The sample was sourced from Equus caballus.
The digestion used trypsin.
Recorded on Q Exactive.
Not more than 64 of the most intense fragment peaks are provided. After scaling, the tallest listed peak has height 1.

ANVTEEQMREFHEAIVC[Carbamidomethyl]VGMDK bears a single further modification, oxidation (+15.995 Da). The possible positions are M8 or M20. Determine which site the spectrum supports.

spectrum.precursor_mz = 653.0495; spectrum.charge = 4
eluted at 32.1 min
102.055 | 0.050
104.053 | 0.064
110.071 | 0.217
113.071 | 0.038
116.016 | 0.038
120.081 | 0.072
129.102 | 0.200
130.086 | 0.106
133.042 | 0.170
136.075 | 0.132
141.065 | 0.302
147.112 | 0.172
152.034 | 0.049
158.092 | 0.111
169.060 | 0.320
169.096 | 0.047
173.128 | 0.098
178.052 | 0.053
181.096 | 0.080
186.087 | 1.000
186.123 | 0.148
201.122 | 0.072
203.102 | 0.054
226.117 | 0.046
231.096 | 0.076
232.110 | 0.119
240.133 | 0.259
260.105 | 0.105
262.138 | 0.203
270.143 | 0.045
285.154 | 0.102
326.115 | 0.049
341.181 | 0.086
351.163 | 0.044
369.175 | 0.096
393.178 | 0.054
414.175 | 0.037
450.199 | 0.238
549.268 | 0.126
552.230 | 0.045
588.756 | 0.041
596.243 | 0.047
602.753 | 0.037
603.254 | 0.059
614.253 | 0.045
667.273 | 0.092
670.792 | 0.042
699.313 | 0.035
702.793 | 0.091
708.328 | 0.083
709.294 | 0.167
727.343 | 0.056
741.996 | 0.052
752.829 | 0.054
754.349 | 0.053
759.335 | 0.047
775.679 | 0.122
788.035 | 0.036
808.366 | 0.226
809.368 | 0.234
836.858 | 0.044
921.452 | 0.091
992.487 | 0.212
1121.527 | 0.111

With the modification at M8, the peptide reads ANVTEEQM[Oxidation]REFHEAIVC[Carbamidomethyl]VGMDK. The evidence from y4 at 450.199, y7 at 808.366 and y9 at 992.487 fits M8 and not M20.

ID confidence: 0.98
Assigned peaks: 186.087 (b2); 169.060 (b2-NH3); 450.199 (y4); 809.368 (y7 isotope); 808.366 (y7); 110.071 (H immonium); 992.487 (y9); 262.138 (y2); 129.102 (y1-H2O); 147.112 (y1); 133.042 (C(cam) immonium); 709.294 (y6); 549.268 (y5); 775.679 (y19^3); 232.110 (VC[Carbamidomethyl]-CO internal); 158.092 (a2); 1121.527 (y10); 130.086 (y1-NH3); 260.105 (VC[Carbamidomethyl] internal); 285.154 (b3); 173.128 (VT-CO internal); 369.175 (b4-NH3); 921.452 (y8); 231.096 (TE internal); 120.081 (F immonium); 201.122 (VT internal); 104.053 (M immonium); 203.102 (TE-CO internal); 393.178 (y3); 741.996 (y18^3); 102.055 (E immonium); 759.335 (y13-NH3^2); 414.175 (EFH internal)